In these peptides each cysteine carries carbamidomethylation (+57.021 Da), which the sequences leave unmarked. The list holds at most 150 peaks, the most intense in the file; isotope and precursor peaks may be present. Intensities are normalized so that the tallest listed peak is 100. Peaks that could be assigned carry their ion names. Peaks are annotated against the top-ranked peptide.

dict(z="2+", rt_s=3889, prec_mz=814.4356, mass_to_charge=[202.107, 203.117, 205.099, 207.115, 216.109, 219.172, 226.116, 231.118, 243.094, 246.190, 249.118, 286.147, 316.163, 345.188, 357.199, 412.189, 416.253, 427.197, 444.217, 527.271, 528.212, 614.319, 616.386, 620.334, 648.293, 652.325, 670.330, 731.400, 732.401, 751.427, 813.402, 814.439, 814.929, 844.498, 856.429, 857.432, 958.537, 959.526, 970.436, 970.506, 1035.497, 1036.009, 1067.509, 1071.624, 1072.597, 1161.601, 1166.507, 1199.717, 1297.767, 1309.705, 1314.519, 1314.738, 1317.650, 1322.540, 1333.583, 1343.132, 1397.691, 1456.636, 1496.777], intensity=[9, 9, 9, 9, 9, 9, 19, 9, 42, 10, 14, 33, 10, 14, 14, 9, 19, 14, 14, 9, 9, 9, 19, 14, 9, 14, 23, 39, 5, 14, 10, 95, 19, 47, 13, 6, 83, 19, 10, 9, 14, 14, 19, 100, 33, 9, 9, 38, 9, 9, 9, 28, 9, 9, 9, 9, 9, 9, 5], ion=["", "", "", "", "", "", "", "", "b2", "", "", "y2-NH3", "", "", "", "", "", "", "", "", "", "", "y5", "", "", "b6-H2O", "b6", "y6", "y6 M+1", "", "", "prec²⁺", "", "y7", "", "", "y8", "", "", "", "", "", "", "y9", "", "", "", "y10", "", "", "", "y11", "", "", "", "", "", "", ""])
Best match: (ac)-AEADKLNIDSIIQR
Match confidence: 99%
Formula: C69H118N20O25 | Monoisotopic mass: 1626.8577 Da | Mass error: -0.6 ppm | Cleavages seen: 8 of 13 | Protein match: Serine/threonine-protein phosphatase (GSONMT00021321001, A0A060X2M1) | Residues: 2-15 | Organism: Oncorhynchus mykiss | Measured neutral mass: 1626.857 Da

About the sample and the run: The analysed material came from Oncorhynchus mykiss. Sample details: material: posterior intestinal mucosa; treatment: Yersinia ruckeri biotype 2 (A7959-11) bath exposure; time: 3 days post exposure; extract: FASP tryptic digest. The proteins underwent trypsin digestion. The peptides were measured on TripleTOF 5600.